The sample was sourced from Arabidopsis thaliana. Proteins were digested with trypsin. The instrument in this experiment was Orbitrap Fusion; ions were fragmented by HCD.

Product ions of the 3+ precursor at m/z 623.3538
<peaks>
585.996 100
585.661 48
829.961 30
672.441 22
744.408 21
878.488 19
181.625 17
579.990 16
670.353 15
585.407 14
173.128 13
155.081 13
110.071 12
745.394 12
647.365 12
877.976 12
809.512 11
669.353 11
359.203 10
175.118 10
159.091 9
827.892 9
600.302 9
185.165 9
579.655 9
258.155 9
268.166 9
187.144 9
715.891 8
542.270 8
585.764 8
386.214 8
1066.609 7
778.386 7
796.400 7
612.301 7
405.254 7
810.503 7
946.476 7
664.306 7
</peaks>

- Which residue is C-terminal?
  The residue is arginine (R).

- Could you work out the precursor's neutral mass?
  From (m/z − 1.00728) × 3 we get 1867.040 Da.

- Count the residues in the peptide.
  Peptide length = 17 residues.

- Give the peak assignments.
  y1 = 175.118, y5 = 585.407, y6 = 672.441, y7 = 809.512, y7²⁺ = 405.254, y9 = 1066.609, y11²⁺ = 647.365, y12²⁺ = 715.891, y13²⁺ = 744.408, y16²⁺ = 877.976, y16³⁺ = 585.661, b3 = 268.166, imm H = 110.071, y16³⁺+i = 585.996

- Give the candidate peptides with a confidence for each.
  IPGIGHNLQEHSVVLVR [almost certain]